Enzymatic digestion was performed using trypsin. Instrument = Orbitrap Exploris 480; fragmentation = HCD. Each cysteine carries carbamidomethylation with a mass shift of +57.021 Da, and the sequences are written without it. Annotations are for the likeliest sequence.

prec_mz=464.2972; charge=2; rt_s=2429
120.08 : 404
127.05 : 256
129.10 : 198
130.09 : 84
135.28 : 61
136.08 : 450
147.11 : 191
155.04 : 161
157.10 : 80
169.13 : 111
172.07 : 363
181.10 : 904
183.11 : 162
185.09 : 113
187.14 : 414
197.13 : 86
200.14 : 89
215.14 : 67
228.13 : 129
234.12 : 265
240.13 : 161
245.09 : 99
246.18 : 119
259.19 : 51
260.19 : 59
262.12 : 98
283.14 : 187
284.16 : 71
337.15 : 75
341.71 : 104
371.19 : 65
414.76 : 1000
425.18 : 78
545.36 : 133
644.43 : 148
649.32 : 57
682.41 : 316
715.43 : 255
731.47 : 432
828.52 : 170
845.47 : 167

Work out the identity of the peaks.
| m/z | ion |
|---|---|
| 129.10 | y(1)-H2O |
| 130.09 | y(1)-NH3 |
| 147.11 | y(1) |
| 169.13 | a(2) |
| 197.13 | b(2) |
| 246.18 | y(2) |
| 284.16 | b(3) |
| 414.76 | y(8) 2+ |
| 545.36 | y(5) |
| 644.43 | y(6) |
| 682.41 | b(7) |
| 731.47 | y(7) |
| 828.52 | y(8) |

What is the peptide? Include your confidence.
VPSVLSVVK
P(correct): 0.99

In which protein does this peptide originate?
Trafficking protein particle complex subunit 8 (trpp-8, Q9BI63), residues 1267 to 1275.

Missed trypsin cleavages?
No.

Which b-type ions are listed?
b2, b3 and b7.

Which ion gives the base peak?
m/z 414.76 is identified as y(8) 2+, representing the last 8 residues (PSVLSVVK), charge 2+.